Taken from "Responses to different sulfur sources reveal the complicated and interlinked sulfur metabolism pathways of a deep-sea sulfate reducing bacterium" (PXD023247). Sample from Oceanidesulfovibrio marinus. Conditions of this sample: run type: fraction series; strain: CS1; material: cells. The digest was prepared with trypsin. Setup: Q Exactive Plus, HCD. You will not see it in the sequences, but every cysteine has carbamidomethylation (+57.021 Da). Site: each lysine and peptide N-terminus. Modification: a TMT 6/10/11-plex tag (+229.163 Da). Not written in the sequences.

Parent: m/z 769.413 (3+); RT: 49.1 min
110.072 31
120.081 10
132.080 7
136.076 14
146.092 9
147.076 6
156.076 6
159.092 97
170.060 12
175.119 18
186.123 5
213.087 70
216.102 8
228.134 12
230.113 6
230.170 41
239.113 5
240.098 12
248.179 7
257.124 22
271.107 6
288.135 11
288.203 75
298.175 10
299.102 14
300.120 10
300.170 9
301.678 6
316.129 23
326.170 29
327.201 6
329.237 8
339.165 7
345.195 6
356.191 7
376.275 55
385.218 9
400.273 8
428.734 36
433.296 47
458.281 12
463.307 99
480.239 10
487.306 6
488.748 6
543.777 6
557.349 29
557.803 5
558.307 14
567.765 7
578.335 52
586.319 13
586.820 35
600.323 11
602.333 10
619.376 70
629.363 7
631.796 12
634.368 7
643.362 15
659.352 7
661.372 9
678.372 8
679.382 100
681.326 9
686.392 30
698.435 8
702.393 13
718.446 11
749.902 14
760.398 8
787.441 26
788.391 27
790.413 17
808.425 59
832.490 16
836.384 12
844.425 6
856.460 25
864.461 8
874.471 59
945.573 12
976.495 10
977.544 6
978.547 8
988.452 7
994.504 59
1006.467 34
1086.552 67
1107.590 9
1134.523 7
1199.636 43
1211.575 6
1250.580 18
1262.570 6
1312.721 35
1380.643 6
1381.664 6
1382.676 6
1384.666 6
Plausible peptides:
* DLVETSPDLIWETDSK - 99%
Molecular formula: C97[13C]8H166N20[15N]2O35; Theoretical neutral mass: 2305.2095 Da; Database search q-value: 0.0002; Precursor neutral mass: 2305.217 Da
Peak labels:
mz,ion
159.092,immonium W
213.087,internal PD
230.170,intact tag
288.135,internal WE-28
300.120,internal SPD
300.170,internal IW
316.129,internal WE
326.170,internal PDL
345.195,b1
376.275,y1
458.281,b2
463.307,y2
488.748,y6-18^2
557.349,b3
578.335,y3
659.352,y9-18^2
661.372,y4-18
679.382,y4
686.392,b4
760.398,y11^2
787.441,b5
790.413,y5-18
808.425,y5
856.460,b6-18
874.471,b6
976.495,y6-18
994.504,y6
1086.552,b8
1107.590,y7
1199.636,b9
1312.721,b10